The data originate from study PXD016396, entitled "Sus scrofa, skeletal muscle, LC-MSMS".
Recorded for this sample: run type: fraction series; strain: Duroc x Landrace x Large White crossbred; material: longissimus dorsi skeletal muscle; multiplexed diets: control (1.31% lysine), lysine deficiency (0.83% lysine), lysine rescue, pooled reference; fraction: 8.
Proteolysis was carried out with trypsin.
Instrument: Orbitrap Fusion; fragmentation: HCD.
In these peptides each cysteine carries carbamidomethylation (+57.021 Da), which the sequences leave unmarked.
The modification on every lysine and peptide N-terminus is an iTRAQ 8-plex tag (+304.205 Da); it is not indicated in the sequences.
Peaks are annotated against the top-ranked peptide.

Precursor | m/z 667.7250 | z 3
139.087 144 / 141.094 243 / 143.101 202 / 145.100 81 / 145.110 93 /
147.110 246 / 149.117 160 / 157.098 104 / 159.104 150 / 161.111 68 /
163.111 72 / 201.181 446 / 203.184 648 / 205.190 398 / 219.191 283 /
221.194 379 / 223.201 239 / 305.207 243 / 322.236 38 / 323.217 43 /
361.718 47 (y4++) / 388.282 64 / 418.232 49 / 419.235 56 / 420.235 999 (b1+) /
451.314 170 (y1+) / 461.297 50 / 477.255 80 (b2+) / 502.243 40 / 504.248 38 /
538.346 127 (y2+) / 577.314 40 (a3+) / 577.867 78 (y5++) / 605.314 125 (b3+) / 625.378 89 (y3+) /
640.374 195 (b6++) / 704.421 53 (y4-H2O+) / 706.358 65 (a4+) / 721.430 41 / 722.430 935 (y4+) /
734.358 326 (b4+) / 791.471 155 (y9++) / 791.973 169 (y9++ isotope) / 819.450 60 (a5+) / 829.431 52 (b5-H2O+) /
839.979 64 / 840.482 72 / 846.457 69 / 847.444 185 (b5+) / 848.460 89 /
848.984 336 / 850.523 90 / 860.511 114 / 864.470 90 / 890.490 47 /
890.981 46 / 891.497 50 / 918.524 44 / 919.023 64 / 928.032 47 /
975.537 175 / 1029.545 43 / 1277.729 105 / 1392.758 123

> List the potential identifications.
N[Deamidated]GQEIKPSSK (99%)

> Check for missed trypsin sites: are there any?
No site was missed.

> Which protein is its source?
Myosin-binding protein C, fast-type (MYBPC2, A0A5G2QJC1), residues 392 to 401 (not unique: other genes encoding it, 10).